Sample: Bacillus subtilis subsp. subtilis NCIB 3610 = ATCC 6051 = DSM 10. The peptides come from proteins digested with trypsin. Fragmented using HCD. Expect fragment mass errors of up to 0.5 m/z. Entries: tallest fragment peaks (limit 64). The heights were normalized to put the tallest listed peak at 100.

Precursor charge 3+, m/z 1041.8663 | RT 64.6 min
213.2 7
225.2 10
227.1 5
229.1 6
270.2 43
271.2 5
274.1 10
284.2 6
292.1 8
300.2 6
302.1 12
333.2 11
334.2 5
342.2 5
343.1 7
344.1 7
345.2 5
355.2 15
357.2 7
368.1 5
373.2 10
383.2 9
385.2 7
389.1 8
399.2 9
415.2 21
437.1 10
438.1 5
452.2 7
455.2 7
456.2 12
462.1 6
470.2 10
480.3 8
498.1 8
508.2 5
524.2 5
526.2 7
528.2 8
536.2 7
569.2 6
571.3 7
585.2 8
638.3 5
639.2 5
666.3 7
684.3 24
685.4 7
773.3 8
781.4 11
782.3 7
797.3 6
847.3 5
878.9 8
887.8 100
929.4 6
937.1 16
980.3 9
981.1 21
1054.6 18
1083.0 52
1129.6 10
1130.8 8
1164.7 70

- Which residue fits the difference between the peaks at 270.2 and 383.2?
  Here the gap is 113.0, a match for leucine or isoleucine (L/I) with its residue mass of 113.1.

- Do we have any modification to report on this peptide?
  No, there is none to report.

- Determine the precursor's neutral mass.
  3122.577 Da [(m/z − 1.00728) × 3].

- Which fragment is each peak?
  333.2 y3 +GEK, 462.1 y4 +E, 929.4 y8, 1129.6 y10 +TV, 781.4 y14^2, 887.8 y16^2 +PD, 937.1 y17^2 +V, 980.3 y18^2 +S, 1083.0 y20^2 +GF, 270.2 b3 +VGL, 383.2 b4 +I, 498.1 b5 +D, 569.2 b6 +A, 684.3 b7 +D, 797.3 b8 +I, 399.2 b8^2, 480.3 b5-H2O, 666.3 b7-H2O, 355.2 a4, 470.2 a5, 685.4 b7 M+1, 1130.8 y10 M+1

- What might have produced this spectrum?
  VGLIDADIYGFSVPDMMGITVRPTIEGEK
Est. probability: 99%

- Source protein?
  Iron-sulfur cluster carrier protein (salA, P50863), residues 138 to 166.

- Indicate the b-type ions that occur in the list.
  b3, b4, b5, b6, b7 and b8.

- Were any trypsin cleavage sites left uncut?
  Missed sites: 0.

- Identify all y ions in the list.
  y3, y4, y8, y10, y14, y16, y17, y18 and y20.